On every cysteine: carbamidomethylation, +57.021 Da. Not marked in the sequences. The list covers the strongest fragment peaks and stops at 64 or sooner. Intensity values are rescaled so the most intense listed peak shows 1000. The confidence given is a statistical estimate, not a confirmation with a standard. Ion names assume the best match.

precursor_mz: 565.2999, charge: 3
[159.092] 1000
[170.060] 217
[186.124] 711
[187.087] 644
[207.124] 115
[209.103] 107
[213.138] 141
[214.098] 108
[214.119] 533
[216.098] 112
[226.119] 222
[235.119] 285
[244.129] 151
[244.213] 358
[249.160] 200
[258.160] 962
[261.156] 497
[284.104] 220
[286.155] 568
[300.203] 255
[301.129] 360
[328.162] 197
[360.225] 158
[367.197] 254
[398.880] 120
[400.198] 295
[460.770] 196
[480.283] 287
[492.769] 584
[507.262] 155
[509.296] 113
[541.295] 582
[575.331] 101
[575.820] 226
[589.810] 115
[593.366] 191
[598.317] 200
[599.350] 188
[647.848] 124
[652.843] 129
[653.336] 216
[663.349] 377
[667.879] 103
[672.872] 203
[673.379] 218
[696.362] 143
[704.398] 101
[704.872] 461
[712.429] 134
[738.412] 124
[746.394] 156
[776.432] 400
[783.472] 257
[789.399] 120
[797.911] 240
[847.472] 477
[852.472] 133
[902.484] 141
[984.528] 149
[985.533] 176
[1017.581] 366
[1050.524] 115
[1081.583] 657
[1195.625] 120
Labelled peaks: [(261.16, "y2 +NK"), (360.23, "y3 +V"), (507.26, "y4 +M[Oxidation]"), (663.35, "y6 +GV"), (776.43, "y7 +I"), (847.47, "y8 +A"), (984.53, "y9 +H"), (492.77, "y9²⁺"), (1081.58, "y10 +P"), (541.30, "y10²⁺"), (1195.63, "y11 +N"), (598.32, "y11²⁺"), (647.85, "y12²⁺ +V"), (704.87, "y13²⁺ +N"), (797.91, "y14²⁺ +W"), (286.16, "b2 +VW"), (400.20, "b3 +N"), (244.13, "y2-NH3"), (599.35, "y6-CH4SO"), (783.47, "y8-CH4SO"), (460.77, "y9-CH4SO²⁺"), (1017.58, "y10-CH4SO"), (509.30, "y10-CH4SO²⁺"), (672.87, "y13-CH4SO²⁺"), (696.36, "y13-NH3²⁺"), (789.40, "y14-NH3²⁺"), (258.16, "a2"), (186.12, "int NV-CO"), (207.12, "int PH-CO"), (209.10, "int HA"), (214.12, "int NV"), (235.12, "int PH"), (301.13, "int WN"), (328.16, "int NVN"), (575.33, "int PHAIGV"), (159.09, "immonium W"), (673.38, "y13-CH4SO²⁺ iso1"), (985.53, "y9 iso1")]
Top candidate: VWNVNPHAIGVM[Oxidation]VNK
Estimated confidence: confident
Modifications: oxidation on M12
Elemental formula: C76H120N22O20S
Precursor mass error: +0.5 ppm
Precursor neutral mass: 1692.878 Da
Stretches of unproven order: G10-V11, N14-K15

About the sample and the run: The sample material stems from Entamoeba histolytica HM-1:IMSS. Recorded for this sample: strain: HM-1:IMSS; material: trophozoites; genotype: empty vector (pEhEx-HA mock); treatment: DSP crosslinking; medium: BIS medium; extract: anti-HA co-immunoprecipitation eluate. Cleavage enzyme: trypsin. Note that the instrument was Orbitrap Fusion Lumos.